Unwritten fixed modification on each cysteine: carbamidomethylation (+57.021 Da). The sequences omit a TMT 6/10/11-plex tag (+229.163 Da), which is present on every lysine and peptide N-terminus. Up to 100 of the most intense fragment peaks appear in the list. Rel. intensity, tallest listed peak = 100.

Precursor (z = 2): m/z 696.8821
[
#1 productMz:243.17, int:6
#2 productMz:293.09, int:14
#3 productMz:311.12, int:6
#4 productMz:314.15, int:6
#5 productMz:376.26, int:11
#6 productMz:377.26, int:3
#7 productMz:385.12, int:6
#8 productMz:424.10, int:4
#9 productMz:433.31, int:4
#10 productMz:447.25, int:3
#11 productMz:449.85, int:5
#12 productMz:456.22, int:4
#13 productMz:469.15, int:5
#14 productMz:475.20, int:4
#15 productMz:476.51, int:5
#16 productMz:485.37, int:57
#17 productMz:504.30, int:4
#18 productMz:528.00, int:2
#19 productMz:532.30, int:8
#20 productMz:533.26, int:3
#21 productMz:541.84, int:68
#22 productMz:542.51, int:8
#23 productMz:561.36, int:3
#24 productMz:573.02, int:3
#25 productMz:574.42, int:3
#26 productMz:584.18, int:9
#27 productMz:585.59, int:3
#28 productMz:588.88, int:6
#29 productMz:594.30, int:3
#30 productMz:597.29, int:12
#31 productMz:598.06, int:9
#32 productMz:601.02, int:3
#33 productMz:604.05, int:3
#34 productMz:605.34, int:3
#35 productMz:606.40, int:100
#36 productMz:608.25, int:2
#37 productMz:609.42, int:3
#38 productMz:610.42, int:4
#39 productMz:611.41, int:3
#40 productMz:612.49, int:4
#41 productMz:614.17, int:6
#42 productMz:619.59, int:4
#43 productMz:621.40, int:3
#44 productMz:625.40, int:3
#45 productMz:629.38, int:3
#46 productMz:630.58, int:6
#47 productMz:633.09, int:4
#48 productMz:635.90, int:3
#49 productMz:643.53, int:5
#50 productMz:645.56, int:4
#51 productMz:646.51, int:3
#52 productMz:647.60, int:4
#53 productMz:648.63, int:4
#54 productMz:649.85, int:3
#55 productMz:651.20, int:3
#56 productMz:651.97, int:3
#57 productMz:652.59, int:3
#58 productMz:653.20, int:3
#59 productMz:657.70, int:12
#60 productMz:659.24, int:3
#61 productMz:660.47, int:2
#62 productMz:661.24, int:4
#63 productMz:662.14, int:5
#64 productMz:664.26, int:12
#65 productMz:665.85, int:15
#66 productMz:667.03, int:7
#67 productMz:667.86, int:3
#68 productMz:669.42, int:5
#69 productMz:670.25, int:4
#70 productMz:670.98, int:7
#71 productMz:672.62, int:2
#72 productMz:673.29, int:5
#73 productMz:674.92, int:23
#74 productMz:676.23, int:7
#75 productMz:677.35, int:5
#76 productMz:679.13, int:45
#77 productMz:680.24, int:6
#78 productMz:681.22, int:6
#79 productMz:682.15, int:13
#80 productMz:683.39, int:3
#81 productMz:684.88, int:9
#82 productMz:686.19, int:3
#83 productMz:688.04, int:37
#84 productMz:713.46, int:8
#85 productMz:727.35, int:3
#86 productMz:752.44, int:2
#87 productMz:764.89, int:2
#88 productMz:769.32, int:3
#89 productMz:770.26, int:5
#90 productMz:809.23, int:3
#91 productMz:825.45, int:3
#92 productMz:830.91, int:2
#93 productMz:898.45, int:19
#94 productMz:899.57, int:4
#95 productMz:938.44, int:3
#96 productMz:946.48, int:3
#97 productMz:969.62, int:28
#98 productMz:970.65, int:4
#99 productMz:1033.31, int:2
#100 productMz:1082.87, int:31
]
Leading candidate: LLQEGQALEY
Reliability: secure, 99%
Precursor error: -0.2 ppm | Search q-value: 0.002 | Neutral mass: 1391.750 Da | Order not fixed by the main ion series: L1-Q3, G5-Q6, E9-Y10
Ion assignments: y2 (311.12); y3 (424.10); b3 (584.18); b4 (713.46); b6 (898.45); b7 (969.62); b8 (1082.87); y2-H2O (293.09); y5-H2O (605.34); b5-H2O (752.44); precursor-H2O++ (688.04); b6 iso1 (899.57); b7 iso1 (970.65)

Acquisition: The sample originates from Homo sapiens. Recorded for this sample: material: bronchoalveolar lavage fluid supernatant; mixed groups: active TB pretreatment and end of treatment in one TMT set; extract: albumin and IgG depleted, C18 StageTip fractionated peptides; fraction: fraction 2. Peptides were generated by digestion with trypsin. The instrument was Orbitrap Fusion Lumos, and the fragmentation method was CID. Fragments were measured at unit resolution, so match them within 0.5 m/z.